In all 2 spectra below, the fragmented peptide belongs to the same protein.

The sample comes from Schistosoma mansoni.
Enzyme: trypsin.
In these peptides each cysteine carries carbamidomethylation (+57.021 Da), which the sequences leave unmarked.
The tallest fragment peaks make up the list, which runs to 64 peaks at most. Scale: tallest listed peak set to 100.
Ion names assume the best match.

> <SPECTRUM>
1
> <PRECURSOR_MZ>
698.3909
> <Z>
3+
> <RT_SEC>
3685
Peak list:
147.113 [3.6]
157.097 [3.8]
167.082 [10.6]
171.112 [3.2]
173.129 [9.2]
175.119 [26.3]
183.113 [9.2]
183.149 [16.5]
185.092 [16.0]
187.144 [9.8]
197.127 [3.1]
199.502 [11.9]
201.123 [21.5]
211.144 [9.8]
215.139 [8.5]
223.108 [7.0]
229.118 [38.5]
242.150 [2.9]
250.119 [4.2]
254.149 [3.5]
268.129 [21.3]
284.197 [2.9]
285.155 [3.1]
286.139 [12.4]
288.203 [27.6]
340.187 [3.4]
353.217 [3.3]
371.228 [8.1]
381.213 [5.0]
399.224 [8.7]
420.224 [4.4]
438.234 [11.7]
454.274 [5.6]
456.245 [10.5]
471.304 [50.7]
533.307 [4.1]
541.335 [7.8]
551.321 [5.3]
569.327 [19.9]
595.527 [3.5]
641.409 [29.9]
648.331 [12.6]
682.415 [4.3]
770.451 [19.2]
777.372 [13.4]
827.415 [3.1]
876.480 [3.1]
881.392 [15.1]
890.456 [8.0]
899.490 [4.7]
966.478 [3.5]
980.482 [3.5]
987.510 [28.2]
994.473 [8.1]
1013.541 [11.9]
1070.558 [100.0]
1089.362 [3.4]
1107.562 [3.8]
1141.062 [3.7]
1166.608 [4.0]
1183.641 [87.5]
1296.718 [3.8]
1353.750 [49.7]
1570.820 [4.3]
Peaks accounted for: 175.119 y1, 471.304 y4, 641.409 y6, 770.451 y7, 899.490 y8, 1013.541 y9, 1070.558 y10, 1183.641 y11, 1296.718 y12, 1353.750 y13, 876.480 y17++, 229.118 b2, 454.274 y4-NH3, 1166.608 y11-NH3, 201.123 a2, 157.097 int. PS-CO, 167.082 int. PS-H2O, 171.112 int. LG, 183.149 int. IP-CO, 185.092 int. PS, 187.144 int. TL-CO, 197.127 int. TL-H2O, 211.144 int. IP, 215.139 int. TL, 268.129 int. PST-H2O, 284.197 int. LGI, 285.155 int. IGN, 286.139 int. PST, 399.224 int. IPST, 456.245 int. PSTLG, 569.327 int. PSTLGI
Proposed peptide: IDIPSTLGIIGNEEGLPAKR
Confidence in the match: 0.99

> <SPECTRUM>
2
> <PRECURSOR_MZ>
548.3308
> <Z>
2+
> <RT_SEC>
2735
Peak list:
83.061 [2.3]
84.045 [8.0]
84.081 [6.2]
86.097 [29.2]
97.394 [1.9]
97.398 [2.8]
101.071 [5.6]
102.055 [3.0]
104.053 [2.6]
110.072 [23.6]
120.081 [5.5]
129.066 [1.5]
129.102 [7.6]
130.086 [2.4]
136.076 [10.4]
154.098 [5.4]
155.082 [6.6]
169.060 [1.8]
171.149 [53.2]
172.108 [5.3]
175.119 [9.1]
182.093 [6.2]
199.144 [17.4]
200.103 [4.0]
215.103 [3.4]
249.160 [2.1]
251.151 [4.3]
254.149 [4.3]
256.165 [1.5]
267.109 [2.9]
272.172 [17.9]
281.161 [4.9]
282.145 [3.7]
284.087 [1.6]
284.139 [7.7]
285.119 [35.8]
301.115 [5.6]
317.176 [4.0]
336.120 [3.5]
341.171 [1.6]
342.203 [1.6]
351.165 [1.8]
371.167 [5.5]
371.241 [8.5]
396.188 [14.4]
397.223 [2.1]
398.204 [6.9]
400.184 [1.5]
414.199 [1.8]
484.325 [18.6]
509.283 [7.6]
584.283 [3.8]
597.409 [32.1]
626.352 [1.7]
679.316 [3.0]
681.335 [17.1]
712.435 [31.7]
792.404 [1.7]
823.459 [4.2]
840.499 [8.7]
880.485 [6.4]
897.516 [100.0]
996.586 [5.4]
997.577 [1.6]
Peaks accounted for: 175.119 y1, 272.172 y2, 371.241 y3, 484.325 y4, 597.409 y5, 712.435 y6, 840.499 y7, 897.516 y8, 996.586 y9, 199.144 b2, 256.165 b3, 880.485 y8-NH3, 171.149 a2, 301.115 int. GQD, 342.203 int. DIL, 400.184 int. VGQD, 84.045 immonium Q-NH3, 86.097 immonium L/I, 101.071 immonium Q
Proposed peptide: VVGQDILVPR
Confidence in the match: 0.99
Likely interfering peptide: QAVDPWIHE/2 at m/z 547.77, with 200.103 b2, 285.119 y2, 398.204 y3, 414.199 b4, 584.283 y4, 681.335 y5

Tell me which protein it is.
Actin-like protein 6, acl6 (G4LXV8).

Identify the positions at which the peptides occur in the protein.
IDIPSTLGIIGNEEGLPAKR (29-48), VVGQDILVPR (49-58).

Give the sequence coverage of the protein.
30 of 409 residues, which is 7%.